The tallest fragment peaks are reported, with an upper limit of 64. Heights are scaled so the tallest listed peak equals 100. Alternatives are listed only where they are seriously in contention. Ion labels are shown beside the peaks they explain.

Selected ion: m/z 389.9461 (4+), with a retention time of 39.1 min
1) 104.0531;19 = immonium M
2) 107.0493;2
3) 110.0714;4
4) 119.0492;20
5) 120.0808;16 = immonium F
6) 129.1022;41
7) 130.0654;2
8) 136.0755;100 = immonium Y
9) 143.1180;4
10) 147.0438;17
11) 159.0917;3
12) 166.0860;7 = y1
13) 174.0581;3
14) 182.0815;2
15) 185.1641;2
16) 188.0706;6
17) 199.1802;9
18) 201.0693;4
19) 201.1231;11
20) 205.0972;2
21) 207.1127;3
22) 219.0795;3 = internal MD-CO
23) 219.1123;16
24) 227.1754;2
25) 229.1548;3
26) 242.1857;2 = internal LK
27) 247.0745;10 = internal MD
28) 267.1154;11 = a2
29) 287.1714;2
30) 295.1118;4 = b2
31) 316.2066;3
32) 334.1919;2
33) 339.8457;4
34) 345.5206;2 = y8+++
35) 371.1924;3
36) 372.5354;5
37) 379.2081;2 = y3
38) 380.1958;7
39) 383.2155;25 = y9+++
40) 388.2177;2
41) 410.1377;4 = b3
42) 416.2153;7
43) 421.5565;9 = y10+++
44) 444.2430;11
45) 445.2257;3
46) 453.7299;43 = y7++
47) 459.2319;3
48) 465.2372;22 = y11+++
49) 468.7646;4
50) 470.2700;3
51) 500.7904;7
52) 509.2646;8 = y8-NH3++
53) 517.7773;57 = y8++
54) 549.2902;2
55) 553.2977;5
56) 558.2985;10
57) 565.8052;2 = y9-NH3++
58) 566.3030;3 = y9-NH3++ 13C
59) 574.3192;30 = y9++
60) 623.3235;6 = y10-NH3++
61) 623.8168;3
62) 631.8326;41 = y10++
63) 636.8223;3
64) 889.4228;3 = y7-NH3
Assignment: YMDLKENQRGRF (0.99)
Modified residues: none
Molecular formula: C67H105N21O20S
Calculated monoisotopic mass: 1555.7565 Da
Error: -0.8 ppm
Cleavages seen: 7 of 11
Protein: Transcriptional activator protein Pur-alpha (PURA, Q00577)
Taxon: Homo sapiens

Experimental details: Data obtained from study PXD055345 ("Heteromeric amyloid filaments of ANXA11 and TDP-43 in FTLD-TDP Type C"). Derived from Homo sapiens. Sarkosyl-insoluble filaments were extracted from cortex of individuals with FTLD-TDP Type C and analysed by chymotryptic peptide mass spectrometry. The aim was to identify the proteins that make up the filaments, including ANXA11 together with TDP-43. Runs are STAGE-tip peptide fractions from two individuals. Conditions of this sample: material: prefrontal cortex, sarkosyl-insoluble filament extract; clinical group: FTLD-TDP type C; extract: sarkosyl-insoluble, chymotrypsin digest; fraction: 4. The peptides result from digestion with chymotrypsin. Instrument used: Q Exactive Plus. Fragmentation used: HCD.